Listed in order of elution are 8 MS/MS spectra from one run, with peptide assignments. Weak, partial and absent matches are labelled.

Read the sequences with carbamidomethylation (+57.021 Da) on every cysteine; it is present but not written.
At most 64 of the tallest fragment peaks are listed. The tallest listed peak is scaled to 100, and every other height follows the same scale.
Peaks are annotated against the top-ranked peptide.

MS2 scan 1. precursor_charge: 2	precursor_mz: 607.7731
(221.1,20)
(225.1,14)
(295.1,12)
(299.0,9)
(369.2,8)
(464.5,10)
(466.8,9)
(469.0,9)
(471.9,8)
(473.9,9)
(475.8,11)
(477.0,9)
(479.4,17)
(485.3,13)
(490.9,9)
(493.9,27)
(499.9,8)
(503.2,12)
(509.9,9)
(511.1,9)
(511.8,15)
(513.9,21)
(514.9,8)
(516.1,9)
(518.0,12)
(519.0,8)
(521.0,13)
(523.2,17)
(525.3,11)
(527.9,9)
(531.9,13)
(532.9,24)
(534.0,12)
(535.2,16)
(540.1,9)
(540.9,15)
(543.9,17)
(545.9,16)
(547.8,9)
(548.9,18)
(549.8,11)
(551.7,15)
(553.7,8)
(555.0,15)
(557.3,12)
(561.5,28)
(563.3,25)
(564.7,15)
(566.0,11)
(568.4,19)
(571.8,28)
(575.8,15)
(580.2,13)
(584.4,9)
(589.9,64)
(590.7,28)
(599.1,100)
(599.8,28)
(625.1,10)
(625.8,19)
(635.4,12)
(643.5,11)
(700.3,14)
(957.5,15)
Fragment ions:
369.2 → b4-NH3
479.4 → y9^2
543.9 → y10^2
563.3 → y5
599.1 → parent-H2O^2
700.3 → y6
957.5 → y9
Candidate: QEAGEHGTETR
Confidence in the match: tentative

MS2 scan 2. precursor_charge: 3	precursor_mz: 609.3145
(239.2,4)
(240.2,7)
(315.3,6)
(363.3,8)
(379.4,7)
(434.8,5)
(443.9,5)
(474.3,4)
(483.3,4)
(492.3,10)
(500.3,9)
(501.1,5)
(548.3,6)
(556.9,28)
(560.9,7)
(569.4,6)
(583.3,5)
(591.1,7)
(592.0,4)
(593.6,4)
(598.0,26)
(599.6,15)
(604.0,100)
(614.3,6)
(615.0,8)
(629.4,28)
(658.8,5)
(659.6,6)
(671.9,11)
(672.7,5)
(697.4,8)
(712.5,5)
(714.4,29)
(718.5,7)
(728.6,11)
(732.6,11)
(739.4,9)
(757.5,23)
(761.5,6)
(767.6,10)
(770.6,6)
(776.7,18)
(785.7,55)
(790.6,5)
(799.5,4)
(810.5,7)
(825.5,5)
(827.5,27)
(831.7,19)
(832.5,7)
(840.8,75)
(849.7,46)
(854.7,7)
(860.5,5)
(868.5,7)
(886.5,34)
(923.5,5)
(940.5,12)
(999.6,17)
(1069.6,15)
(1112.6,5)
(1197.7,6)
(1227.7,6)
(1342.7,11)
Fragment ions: no ion series assigned
Candidate: unknown

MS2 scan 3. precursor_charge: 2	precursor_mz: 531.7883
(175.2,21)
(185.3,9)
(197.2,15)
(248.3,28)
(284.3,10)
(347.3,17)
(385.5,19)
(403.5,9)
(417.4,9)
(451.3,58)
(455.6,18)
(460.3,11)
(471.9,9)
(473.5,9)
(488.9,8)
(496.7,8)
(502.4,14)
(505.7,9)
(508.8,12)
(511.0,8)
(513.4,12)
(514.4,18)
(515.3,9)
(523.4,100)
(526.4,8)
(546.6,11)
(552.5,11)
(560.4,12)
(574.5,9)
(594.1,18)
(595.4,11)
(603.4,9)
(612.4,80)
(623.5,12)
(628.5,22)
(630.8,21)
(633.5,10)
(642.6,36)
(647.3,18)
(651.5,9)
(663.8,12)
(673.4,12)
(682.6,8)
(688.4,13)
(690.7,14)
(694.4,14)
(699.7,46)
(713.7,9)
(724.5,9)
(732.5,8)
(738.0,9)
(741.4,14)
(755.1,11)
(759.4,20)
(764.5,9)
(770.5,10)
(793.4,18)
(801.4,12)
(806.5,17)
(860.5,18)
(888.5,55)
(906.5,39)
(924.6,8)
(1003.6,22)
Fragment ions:
175.2 → y1
451.3 → y3
595.4 → b6-NH3
612.4 → b6
694.4 → y6
741.4 → b7-H2O
759.4 → b7
793.4 → y7
888.5 → b8
906.5 → y8
Candidate: RLVAGDFER
Confidence in the match: fairly confident
Mods: none; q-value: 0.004

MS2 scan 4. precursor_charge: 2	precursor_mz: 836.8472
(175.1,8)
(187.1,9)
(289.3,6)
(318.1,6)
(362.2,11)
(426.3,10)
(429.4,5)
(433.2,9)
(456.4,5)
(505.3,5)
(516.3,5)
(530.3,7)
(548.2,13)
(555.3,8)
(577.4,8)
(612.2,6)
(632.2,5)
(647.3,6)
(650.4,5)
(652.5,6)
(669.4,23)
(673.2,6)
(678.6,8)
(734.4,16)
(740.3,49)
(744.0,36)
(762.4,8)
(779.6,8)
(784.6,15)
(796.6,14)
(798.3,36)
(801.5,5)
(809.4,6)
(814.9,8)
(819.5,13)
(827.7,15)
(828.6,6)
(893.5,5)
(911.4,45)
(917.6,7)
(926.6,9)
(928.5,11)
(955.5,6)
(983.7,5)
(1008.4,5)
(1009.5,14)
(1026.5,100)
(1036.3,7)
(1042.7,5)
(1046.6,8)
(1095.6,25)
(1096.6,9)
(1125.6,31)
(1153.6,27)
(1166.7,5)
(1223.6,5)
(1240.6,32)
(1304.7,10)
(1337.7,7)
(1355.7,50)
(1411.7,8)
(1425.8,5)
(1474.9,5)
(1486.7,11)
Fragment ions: no ion series assigned
Candidate: unidentified

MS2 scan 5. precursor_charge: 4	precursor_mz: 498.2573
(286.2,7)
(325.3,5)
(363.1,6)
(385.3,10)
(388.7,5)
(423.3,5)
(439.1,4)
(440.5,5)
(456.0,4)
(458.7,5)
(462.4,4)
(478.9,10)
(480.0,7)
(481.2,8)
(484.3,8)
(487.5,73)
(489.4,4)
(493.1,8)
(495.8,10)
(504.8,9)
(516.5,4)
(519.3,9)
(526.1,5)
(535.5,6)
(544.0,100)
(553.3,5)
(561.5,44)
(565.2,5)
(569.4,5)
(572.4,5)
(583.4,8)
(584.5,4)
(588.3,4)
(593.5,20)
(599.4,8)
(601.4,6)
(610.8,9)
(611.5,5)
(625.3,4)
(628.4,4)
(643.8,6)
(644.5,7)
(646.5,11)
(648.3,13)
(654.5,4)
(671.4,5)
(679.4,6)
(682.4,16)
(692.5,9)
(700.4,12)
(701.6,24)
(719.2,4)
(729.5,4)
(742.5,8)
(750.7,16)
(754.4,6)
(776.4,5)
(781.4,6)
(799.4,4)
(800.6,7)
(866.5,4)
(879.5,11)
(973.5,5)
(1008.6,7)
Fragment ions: no ion series assigned
Candidate: no confident match

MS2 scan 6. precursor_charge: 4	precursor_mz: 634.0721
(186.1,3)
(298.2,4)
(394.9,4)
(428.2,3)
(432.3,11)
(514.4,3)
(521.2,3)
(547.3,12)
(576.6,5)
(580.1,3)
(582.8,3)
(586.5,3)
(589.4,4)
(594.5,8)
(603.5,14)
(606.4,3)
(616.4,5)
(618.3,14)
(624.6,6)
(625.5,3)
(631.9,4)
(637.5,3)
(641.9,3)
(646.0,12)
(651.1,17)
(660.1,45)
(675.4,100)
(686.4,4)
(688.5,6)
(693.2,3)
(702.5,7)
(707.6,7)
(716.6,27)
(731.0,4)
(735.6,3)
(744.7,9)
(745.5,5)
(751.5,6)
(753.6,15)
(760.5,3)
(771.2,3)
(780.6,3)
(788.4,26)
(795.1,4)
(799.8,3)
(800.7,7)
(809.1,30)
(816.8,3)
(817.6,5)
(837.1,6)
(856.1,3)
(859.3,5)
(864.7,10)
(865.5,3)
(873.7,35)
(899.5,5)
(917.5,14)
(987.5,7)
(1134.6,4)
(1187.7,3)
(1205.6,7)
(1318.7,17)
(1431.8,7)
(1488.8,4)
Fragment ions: no ion series assigned
Candidate: no peptide assigned

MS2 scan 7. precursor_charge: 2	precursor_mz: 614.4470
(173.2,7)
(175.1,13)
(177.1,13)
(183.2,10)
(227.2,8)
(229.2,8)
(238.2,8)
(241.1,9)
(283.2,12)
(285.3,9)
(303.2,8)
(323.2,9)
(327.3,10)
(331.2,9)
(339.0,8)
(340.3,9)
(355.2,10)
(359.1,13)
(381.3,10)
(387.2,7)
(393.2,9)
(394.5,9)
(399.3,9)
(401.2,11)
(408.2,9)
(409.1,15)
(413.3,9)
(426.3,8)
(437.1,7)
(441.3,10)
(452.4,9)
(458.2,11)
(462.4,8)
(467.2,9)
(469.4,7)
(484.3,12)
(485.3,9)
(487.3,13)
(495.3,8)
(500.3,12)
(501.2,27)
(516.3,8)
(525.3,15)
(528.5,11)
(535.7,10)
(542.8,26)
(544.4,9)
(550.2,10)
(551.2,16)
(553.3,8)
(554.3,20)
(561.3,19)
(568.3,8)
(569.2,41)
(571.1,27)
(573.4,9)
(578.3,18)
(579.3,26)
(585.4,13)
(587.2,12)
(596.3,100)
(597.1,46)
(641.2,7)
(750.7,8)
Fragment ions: no ion series assigned
Candidate: unassigned

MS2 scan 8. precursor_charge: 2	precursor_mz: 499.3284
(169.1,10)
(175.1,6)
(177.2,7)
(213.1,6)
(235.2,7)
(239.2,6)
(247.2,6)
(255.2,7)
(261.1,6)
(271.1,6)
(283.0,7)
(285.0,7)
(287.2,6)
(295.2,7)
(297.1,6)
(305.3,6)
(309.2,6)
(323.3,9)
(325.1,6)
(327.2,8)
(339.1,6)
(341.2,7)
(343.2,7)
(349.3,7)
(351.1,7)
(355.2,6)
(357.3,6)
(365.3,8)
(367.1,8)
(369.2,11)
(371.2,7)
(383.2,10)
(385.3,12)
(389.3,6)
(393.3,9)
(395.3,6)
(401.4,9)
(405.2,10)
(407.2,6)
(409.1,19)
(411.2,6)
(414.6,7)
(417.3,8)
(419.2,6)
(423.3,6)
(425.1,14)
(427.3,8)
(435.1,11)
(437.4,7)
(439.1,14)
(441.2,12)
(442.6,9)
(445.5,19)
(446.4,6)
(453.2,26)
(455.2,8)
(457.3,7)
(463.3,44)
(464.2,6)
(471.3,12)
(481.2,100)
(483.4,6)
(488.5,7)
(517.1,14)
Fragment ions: no ion series assigned
Candidate: no reliable match

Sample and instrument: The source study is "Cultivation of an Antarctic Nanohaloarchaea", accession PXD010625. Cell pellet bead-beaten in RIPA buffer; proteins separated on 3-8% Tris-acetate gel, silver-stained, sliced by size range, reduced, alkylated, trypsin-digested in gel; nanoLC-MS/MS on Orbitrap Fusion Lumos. Sample conditions: run type: fraction series; organism: Candidatus Nanohaloarchaeum antarcticus with Halorubrum lacusprofundi (enrichment co-culture); material: cells (whole cell protein extract); extract: SDS-PAGE gel slice, in-gel trypsin digest; fraction: gel slice 52-95 kDa. The peptides come from proteins digested with trypsin. The data come from Orbitrap Fusion Lumos. Expect fragment mass errors of up to 0.5 m/z.